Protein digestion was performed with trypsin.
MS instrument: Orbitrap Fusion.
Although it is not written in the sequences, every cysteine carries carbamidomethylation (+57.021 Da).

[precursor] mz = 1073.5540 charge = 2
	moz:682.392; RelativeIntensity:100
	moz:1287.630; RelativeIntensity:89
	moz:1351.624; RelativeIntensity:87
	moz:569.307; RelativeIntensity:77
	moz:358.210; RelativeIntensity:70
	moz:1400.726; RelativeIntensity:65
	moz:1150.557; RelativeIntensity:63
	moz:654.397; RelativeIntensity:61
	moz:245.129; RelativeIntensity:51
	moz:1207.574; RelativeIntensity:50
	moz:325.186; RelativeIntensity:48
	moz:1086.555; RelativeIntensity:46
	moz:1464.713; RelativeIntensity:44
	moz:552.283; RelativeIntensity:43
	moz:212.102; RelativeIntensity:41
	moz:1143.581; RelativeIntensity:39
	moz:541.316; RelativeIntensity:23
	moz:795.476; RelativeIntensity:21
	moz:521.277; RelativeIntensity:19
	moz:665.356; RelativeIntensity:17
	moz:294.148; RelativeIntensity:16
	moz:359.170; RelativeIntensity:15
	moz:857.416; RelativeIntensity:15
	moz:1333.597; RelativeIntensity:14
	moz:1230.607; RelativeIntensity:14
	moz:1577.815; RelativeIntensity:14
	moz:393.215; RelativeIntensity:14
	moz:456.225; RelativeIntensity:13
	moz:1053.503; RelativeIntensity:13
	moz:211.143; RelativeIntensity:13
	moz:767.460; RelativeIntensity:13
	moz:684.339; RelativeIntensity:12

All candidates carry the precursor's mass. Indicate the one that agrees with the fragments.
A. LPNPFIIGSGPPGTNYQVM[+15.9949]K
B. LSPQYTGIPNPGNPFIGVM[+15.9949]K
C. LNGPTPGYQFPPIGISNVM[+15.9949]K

Final answer: A, LPNPFIIGSGPPGTNYQVM[+15.9949]K.

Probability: 0.99
Identified fragments: 294.15 is y2, 393.22 is y3, 521.28 is y4, 684.34 is y5, 1053.50 is y9, 1150.56 is y10, 1207.57 is y11, 1351.62 is y13, 1464.71 is y14, 211.14 is b2, 325.19 is b3, 569.31 is b5, 682.39 is b6, 795.48 is b7, 1086.56 is y10-CH4SO, 1143.58 is y11-CH4SO, 1230.61 is y12-CH4SO, 1287.63 is y13-CH4SO, 552.28 is b5-NH3, 541.32 is a5, 654.40 is a6, 212.10 is internal PN, 245.13 is internal PF, 358.21 is internal PFI, 359.17 is internal NPF, 456.23 is internal PNPF